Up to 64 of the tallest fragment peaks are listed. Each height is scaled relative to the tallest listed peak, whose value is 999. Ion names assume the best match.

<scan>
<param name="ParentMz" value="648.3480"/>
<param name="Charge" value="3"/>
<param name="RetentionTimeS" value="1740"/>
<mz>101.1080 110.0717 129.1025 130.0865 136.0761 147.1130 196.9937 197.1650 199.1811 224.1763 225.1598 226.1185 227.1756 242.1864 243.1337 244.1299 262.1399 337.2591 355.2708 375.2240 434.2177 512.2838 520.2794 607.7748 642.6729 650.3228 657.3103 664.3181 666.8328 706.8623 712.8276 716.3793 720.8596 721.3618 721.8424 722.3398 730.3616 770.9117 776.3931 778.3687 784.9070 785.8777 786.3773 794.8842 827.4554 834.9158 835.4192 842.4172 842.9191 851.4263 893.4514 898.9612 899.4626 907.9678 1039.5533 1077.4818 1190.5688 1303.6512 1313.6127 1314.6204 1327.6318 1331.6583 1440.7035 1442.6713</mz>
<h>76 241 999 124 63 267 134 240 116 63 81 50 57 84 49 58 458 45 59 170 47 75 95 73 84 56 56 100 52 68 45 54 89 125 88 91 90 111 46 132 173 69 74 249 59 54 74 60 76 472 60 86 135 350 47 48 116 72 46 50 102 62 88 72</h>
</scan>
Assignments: [(147.1130, "y1+"), (262.1399, "y2+"), (375.2240, "y3+"), (512.2838, "y4+"), (1039.5533, "y8+"), (520.2794, "y8++"), (1331.6583, "y10+"), (730.3616, "y11++"), (794.8842, "y12++"), (851.4263, "y13++"), (907.9678, "y14++"), (242.1864, "b2+"), (355.2708, "b3+"), (716.3793, "b11++"), (784.9070, "b12++"), (898.9612, "b14++"), (129.1025, "y1-H2O+"), (130.0865, "y1-NH3+"), (244.1299, "y2-H2O+"), (721.3618, "y11-H2O++"), (721.8424, "y11-NH3++"), (785.8777, "y12-H2O++"), (786.3773, "y12-NH3++"), (842.4172, "y13-H2O++"), (842.9191, "y13-NH3++"), (899.4626, "y14-NH3++"), (224.1763, "b2-H2O+"), (225.1598, "b2-NH3+"), (337.2591, "b3-H2O+"), (776.3931, "b12-NH3++"), (101.1080, "a1+"), (642.6729, "prec-NH3+++"), (199.1811, "int. LI-CO"), (227.1756, "int. LI"), (243.1337, "int. IE"), (110.0717, "imm H"), (136.0761, "imm Y"), (722.3398, "y11-NH3++ 13C")]
Peptide call: KLIEQYELREEHIDK
Match probability: 99%
Mods: none
Chemical formula: C86H139N23O28
Theoretical neutral mass: 1942.0160 Da
Precursor mass error: +3.2 ppm
Protein's organism: Homo sapiens
Measured neutral mass: 1942.022 Da
Residues whose order the peaks leave open: Y6-E7, L8-E11

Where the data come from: Sampled organism(s): Homo sapiens. Experimental condition: strain: HEK293; material: cells; extract: total proteome; method: SILAC labelling; fraction: 12. Protein cleavage by trypsin. Ions fragmented via HCD.